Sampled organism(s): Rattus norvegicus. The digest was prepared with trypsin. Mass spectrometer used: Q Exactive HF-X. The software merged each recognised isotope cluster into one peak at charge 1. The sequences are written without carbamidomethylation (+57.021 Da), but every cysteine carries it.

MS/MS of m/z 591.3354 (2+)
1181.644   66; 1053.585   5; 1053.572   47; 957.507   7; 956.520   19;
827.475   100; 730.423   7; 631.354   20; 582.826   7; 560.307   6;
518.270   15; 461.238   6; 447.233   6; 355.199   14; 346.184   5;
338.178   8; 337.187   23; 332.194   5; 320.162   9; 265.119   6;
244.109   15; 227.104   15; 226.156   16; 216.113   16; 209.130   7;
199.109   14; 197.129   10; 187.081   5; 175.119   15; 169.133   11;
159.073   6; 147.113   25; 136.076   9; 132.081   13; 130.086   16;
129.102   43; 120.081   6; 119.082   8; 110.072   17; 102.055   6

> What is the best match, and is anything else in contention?
KPEPVLATGNR (0.99)

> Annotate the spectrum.
mz,ion
175.12,y1
346.18,y3
447.23,y4
518.27,y5
631.35,y6
730.42,y7
827.48,y8
956.52,y9
1053.57,y10
226.16,b2
355.20,b3
209.13,b2-NH3
337.19,b3-H2O
582.83,p-NH3 2+
169.13,PV-CO internal
197.13,PV internal
199.11,PE-CO internal
227.10,PE internal
102.06,E immonium